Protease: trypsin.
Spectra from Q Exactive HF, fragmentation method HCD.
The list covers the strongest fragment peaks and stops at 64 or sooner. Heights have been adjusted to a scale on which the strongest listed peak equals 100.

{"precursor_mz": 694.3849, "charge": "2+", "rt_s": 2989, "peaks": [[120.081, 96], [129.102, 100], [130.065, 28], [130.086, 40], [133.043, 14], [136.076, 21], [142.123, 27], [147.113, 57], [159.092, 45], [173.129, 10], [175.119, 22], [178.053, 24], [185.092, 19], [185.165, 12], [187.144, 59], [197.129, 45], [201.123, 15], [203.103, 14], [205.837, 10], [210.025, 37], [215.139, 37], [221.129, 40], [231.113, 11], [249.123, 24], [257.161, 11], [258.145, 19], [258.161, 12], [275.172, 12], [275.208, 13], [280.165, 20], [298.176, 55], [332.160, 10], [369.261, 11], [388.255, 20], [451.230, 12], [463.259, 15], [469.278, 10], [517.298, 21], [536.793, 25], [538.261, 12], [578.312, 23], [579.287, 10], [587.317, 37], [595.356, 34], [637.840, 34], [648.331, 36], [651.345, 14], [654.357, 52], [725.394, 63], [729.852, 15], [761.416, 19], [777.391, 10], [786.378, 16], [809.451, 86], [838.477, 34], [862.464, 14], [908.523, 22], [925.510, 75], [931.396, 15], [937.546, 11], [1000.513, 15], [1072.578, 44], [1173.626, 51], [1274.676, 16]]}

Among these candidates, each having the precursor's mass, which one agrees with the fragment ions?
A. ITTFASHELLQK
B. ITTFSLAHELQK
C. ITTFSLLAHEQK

Option B.

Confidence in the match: 0.99
Assigned peaks: 147.11 -> y1 +K, 275.17 -> y2 +Q, 388.26 -> y3 +L, 517.30 -> y4 +E, 654.36 -> y5 +H, 725.39 -> y6 +A, 838.48 -> y7 +L, 925.51 -> y8 +S, 1072.58 -> y9 +F, 536.79 -> y9^2, 1173.63 -> y10 +T, 587.32 -> y10^2, 1274.68 -> y11 +T, 637.84 -> y11^2, 215.14 -> b2 +IT, 463.26 -> b4 +TF, 1000.51 -> b9, 129.10 -> y1-H2O, 130.09 -> y1-NH3, 257.16 -> y2-H2O, 258.15 -> y2-NH3, 578.31 -> y10-H2O^2, 197.13 -> b2-H2O, 298.18 -> b3-H2O, 187.14 -> a2, 173.13 -> int. SL-CO, 185.09 -> int. TT-H2O, 201.12 -> int. SL, 203.10 -> int. TT, 221.13 -> int. TF-CO, 231.11 -> int. TF-H2O, 249.12 -> int. TF, 451.23 -> int. LAHE, 120.08 -> immonium F